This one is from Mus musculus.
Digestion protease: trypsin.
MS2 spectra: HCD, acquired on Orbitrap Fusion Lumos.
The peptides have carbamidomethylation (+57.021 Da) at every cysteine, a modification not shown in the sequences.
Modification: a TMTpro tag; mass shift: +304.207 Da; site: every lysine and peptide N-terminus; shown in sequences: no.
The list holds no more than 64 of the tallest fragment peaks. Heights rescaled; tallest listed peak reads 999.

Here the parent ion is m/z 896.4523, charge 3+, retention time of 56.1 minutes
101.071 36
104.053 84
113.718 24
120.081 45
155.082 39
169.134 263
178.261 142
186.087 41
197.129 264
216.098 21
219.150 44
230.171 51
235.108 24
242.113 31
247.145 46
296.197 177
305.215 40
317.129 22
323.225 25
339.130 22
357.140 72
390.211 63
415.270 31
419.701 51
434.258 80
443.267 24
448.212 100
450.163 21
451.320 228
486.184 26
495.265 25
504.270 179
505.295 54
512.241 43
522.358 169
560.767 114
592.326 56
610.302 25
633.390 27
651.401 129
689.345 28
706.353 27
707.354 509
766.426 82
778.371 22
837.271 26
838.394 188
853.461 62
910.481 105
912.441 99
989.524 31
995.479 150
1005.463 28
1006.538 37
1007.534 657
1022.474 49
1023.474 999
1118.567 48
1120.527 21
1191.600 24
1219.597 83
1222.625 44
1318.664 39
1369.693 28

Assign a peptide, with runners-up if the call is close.
EASDMGQPVVFSQPGSDEAK (99%)

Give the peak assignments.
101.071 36 imm. Q
104.053 84 imm. M
113.718 24 none
120.081 45 imm. F
155.082 39 int. PG
169.134 263 int. PV-CO
178.261 142 none
186.087 41 int. GQ
197.129 264 int. PV
216.098 21 int. SQ
219.150 44 int. VF-CO
230.171 51 none
235.108 24 int. FS
242.113 31 int. PGS
247.145 46 int. VF
296.197 177 int. PVV
305.215 40 tag ion
317.129 22 int. MGQ
323.225 25 none
339.130 22 none
357.140 72 int. PGSD
390.211 63 none
415.270 31 none
419.701 51 none
434.258 80 b1
443.267 24 int. PVVF
448.212 100 none
450.163 21 none
451.320 228 y1
486.184 26 int. PGSDE
495.265 25 y7-H2O^2+
504.270 179 y7^2+
505.295 54 b2
512.241 43 none
522.358 169 y2
560.767 114 none
592.326 56 b3
610.302 25 none
633.390 27 y3-H2O
651.401 129 y3
689.345 28 b4-H2O
706.353 27 none
707.354 509 b4
766.426 82 y4
778.371 22 none
837.271 26 none
838.394 188 b5
853.461 62 y5
910.481 105 y6
912.441 99 none
989.524 31 y7-H2O
995.479 150 a7
1005.463 28 b7-H2O
1006.538 37 none
1007.534 657 y7
1022.474 49 none
1023.474 999 b7
1118.567 48 y8-NH3
1120.527 21 b8
1191.600 24 a9
1219.597 83 b9
1222.625 44 y9
1318.664 39 b10
1369.693 28 y10

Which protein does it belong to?
Iron-sulfur cluster transfer protein NUBPL (Nubpl, Q9CWD8), residues 282 to 301.

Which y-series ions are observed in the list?
y1, y2, y3, y4, y5, y6, y7, y9 and y10.

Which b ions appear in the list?
b1, b2, b3, b4, b5, b7, b8, b9 and b10.

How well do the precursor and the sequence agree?
-2.0 ppm, based on a calculated m/z of 896.4541.